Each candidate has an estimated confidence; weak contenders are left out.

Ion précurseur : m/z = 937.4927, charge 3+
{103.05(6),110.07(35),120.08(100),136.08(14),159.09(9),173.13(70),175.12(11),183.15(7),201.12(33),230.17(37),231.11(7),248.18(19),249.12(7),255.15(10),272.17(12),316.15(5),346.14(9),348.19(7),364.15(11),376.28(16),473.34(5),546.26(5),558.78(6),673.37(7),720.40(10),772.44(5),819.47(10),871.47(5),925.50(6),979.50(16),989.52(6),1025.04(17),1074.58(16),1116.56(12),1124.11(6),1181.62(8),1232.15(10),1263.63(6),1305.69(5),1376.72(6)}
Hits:
#1 SLFTDVVAEK[TMT6plex]DLFHC[Carbamidomethyl]VSFTLPR (almost certain, 99%)
Modified residues: a TMT 6/10/11-plex tag on K10 and carbamidomethylation on C15 | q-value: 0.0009 | Protein match: Alpha-2-macroglobulin (A2M, Q7SIH1) | Taxon: Bos taurus | Observed mass: 2809.456 Da
Fragment matches: 120.08 Imm-F, 173.13 a2, 230.17 tag ion, 110.07 Imm-H, 201.12 b2, 1025.04 y15(2+), 979.50 y8, 1074.58 y16(2+), 1116.56 y9, 272.17 y2, 364.15 int(FTD), 175.12 y1, 819.47 y7, 720.40 y6, 255.15 y2-17, 1232.15 y19(2+), 346.14 int(FTD-18), 1181.62 y18(2+), 348.19 b3, 231.11 int(FT-18), 673.37 int(AEK[TMT6plex]D), 249.12 int(FT), 1376.72 y11, 1124.11 y17(2+), 989.52 y14(2+), 558.78 y9(2+), 1263.63 y10, 1305.69 y20(2+), 546.26 b5-18, 316.15 int(TDV)

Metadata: Material from Bos taurus was analysed. BCA protein assay; 35 µg protein reduced (DTT), alkylated (IAA), acetone-precipitated, trypsin-digested; TMT sixplex labelling with pooled internal standard; DDA LC-MS/MS on Q Exactive. The sample: material: serum. Enzyme: trypsin. Mass spectrometer used: Q Exactive.